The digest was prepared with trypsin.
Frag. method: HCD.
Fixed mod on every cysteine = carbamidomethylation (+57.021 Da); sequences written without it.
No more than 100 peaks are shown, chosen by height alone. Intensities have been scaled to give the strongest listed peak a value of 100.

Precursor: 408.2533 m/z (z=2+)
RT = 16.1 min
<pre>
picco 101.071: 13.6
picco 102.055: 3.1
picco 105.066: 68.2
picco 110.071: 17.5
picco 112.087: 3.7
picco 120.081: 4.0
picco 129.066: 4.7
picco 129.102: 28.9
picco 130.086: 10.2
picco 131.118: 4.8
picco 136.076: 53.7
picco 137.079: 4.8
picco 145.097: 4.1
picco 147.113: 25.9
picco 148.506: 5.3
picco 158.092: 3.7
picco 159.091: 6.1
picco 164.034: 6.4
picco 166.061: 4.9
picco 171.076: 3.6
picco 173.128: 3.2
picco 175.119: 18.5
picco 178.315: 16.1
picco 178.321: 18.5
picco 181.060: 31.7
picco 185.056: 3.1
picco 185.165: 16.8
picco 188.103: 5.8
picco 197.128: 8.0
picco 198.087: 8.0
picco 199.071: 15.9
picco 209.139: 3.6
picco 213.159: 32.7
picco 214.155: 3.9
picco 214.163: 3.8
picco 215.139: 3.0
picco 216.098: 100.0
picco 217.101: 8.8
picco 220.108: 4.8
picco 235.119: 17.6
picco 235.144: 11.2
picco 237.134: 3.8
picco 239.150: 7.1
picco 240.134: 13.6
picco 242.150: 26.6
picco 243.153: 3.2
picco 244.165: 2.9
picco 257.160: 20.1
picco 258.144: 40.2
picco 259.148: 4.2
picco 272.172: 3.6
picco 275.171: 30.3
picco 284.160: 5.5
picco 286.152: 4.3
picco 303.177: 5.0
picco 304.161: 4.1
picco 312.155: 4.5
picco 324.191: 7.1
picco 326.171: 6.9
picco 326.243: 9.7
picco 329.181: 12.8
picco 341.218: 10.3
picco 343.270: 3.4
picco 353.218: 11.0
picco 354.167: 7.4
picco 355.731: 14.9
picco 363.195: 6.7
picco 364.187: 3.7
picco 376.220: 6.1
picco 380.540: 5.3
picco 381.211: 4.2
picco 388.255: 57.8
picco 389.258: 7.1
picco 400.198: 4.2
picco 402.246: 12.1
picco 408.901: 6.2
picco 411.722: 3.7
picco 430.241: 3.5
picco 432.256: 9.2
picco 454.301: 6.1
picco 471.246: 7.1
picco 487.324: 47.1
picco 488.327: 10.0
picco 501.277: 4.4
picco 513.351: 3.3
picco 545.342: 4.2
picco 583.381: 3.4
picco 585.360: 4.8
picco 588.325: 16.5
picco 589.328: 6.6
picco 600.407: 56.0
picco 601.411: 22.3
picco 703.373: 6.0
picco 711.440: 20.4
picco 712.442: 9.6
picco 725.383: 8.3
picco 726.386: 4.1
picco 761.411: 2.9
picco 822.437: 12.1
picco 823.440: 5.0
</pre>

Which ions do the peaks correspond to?
y1 +K at 147.113 | y2 +Q at 275.171 | y3 +L at 388.255 | y4 +V at 487.324 | y4²⁺ at 244.165 | y5 +I at 600.407 | b2 +SQ at 216.098 | b3 +I at 329.181 | y1-H2O at 129.102 | y1-NH3 at 130.086 | y2-H2O at 257.160 | y2-NH3 at 258.144 | y5-NH3 at 583.381 | y6-NH3 at 711.440 | b2-H2O at 198.087 | b2-NH3 at 199.071 | b3-NH3 at 312.155 | a2 at 188.103 | internal IVL at 326.243 | internal QIV at 341.218 | internal QIVL at 454.301 | Imm-Q at 101.071 | b2+i at 217.101 | y2-NH3+i at 259.148 | y3+i at 389.258 | y4+i at 488.327 | y5+i at 601.411 | y6-NH3+i at 712.442

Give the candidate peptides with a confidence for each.
#1 SQIVLQK 99%

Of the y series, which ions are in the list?
y1, y2, y3, y4 and y5.

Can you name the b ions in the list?
b2 and b3.

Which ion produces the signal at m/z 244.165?
The peak at m/z 244.165 is y4²⁺: the last 4 residues (VLQK), charge 2+.

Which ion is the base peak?
The ion b2 gives the peak at m/z 216.098; it corresponds to the first 2 residues (SQ), charge 1+.